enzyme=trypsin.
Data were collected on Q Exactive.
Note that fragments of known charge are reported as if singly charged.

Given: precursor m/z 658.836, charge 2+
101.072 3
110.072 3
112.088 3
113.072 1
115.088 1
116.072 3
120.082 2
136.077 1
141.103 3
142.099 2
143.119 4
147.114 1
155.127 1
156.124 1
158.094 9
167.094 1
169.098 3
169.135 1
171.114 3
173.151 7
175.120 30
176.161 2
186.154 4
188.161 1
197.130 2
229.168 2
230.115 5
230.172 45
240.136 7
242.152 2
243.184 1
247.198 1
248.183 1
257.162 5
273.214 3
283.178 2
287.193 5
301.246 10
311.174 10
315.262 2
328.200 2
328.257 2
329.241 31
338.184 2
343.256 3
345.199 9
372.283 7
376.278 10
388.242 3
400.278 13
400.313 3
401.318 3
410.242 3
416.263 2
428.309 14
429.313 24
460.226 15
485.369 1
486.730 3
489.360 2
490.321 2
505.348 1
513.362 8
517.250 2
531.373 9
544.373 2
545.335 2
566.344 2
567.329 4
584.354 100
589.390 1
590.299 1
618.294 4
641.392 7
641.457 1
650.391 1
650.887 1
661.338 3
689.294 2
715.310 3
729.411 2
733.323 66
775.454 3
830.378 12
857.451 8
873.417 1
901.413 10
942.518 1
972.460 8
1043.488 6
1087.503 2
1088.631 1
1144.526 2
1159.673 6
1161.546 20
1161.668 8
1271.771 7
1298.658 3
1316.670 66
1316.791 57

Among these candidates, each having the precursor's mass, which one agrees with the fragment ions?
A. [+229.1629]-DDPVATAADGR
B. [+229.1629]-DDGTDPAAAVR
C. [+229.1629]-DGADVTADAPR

B

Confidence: 0.99
Fragment annotation: 175.12 = y1; 416.26 = y4; 584.35 = y6; 857.45 = y9; 345.20 = b1; 460.23 = b2; 517.25 = b3; 618.29 = b4; 733.32 = b5; 830.38 = b6; 901.41 = b7; 972.46 = b8; 1043.49 = b9; 158.09 = y1-NH3; 257.16 = y2-NH3; 328.20 = y3-NH3; 567.33 = y6-NH3; 715.31 = b5-H2O; 590.30 = a4; 873.42 = a7; 1316.67 = prec; 240.14 = PAA internal; 242.15 = AAV internal; 311.17 = PAAA internal; 410.24 = PAAAV internal; 112.09 = immonium R-NH3; 230.17 = cleaved tag